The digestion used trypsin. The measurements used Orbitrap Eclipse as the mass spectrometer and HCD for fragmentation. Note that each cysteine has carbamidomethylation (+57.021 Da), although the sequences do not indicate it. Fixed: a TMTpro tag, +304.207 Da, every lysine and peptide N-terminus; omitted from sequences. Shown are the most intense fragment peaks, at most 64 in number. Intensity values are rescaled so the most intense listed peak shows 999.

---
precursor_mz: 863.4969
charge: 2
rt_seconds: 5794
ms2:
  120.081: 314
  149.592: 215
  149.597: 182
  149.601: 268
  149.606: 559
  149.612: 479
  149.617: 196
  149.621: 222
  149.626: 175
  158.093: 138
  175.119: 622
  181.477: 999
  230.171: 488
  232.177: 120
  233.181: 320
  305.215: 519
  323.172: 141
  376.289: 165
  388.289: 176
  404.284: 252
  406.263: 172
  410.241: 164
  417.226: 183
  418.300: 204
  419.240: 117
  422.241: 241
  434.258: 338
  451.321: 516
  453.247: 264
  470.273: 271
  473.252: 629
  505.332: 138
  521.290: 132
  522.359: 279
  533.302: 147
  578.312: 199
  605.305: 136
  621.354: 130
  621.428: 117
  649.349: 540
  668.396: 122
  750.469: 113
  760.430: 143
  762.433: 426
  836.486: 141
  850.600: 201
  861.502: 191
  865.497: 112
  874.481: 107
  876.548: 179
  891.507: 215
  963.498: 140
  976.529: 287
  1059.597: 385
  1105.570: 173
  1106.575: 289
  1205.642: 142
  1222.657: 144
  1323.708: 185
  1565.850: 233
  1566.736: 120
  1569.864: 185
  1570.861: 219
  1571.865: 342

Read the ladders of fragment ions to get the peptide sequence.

Precursor record: m/z 863.4969 | charge 2+ | neutral mass 1724.979 Da.

Reading the y ions from the C-terminus, with water plus a proton (19.018) as the start:
y1 451.321: +432.303 = K(+304.21)
y2 522.359: +71.038 = A
y3 621.428: +99.069 = V
y4 750.469: +129.041 = E
y5 865.497: +115.028 = D
Subtracting the last y ion from MH+: 860.49 = residues left unassigned

b ladder (N-terminus first), start = proton (1.007):
b1 434.258: +433.251 = E with the terminal +304.21
b2 521.290: +87.032 = S
b3 578.312: +57.022 = G
b4 649.349: +71.037 = A
b5 762.433: +113.084 = L/I
b6 861.502: +99.069 = V
b7 976.529: +115.027 = D
b8 1105.570: +129.041 = E
The last b ion falls 602.41 short of MH+ minus water, which corresponds to residues left unassigned

Answer: the peptide is ESGALVDEVAK, with calculated mass 1724.981 Da. Telling L from I takes more than these masses.

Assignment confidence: almost certain, 99%
Ion assignments: y1 = 451.321; y2 = 522.359; y3 = 621.428; y4 = 750.469; y5 = 865.497; b1 = 434.258; b2 = 521.290; b3 = 578.312; b4 = 649.349; b5 = 762.433; b6 = 861.502; b7 = 976.529; b8 = 1105.570; y2-NH3 = 505.332; a1 = 406.263; a4 = 621.354; intact tag = 305.215